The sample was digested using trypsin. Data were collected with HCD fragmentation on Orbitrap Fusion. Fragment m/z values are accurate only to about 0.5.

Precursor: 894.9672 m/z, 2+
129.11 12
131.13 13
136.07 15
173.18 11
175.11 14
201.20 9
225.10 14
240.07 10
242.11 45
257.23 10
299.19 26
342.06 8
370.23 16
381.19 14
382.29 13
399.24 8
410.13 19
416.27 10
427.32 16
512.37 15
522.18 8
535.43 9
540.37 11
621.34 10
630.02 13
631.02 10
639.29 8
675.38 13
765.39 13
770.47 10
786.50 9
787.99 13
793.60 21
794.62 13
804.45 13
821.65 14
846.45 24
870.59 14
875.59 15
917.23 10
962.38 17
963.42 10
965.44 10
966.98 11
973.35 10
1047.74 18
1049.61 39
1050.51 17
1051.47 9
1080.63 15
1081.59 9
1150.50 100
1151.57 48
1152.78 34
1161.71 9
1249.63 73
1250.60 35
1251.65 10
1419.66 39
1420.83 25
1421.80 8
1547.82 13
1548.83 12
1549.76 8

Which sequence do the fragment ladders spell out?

Given a precursor m/z of 894.9672 and a charge of 2+, the neutral mass equals 1787.920 Da.

y series read C-terminus first; origin at water plus a proton (19.018):
y1 175.11: +156.09 = R
y3 416.27: +241.16 = a mass that would fit K/Q + L/I
y5 675.38: +259.11 = a mass that would fit C + R, or K/Q + M
y6 804.45: +129.07 = E
y7 875.59: +71.14 = A
y8 962.38: +86.79 = S
y9 1049.61: +87.23 = S
y10 1150.50: +100.89 = T
y11 1249.63: +99.13 = V
y13 1419.66: +170.03 = a mass that would fit A + V, or G + L/I
y14 1547.82: +128.16 = K/Q
Intact peptide (MH+) less the final y ion: 241.11 = a mass that would fit K/Q + L/I

b fragments, read from the N-terminus, starting with one proton (1.007):
b2 242.11: +241.10 = a mass that would fit K/Q + L/I
b3 370.23: +128.12 = K/Q
b4 427.32: +57.09 = G
b5 540.37: +113.05 = L/I
b6 639.29: +98.92 = V

That gives {241.10}(K/Q)GLVTSSAE{259.11}{241.16}R; these steps do not settle the rest. Any L could be I.

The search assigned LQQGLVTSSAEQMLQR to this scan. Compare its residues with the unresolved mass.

LQ accounts for the 241.10 gap (calc. 241.143).
QM accounts for the 259.11 gap (calc. 259.099).
LQ accounts for the 241.16 gap (calc. 241.143).
The peptide's calculated mass is 1787.920 Da.

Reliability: 0.99
Labelled peaks: y10 at 1150.50; y11 at 1249.63; y10+i at 1151.57; b2 at 242.11; y9 at 1049.61; y13 at 1419.66; y11+i at 1250.60; y13+i at 1420.83; b4-NH3 at 410.13; y9+i at 1050.51; y8 at 962.38; b3 at 370.23; b4 at 427.32; y7 at 875.59; a5 at 512.37; b2-NH3 at 225.10; y1 at 175.11; y5 at 675.38; y6 at 804.45; y14 at 1547.82; y14+i at 1548.83; b5 at 540.37; y8+i at 963.42; y3 at 416.27; b6-H2O at 621.34; b6 at 639.29; b5-H2O at 522.18; a3 at 342.06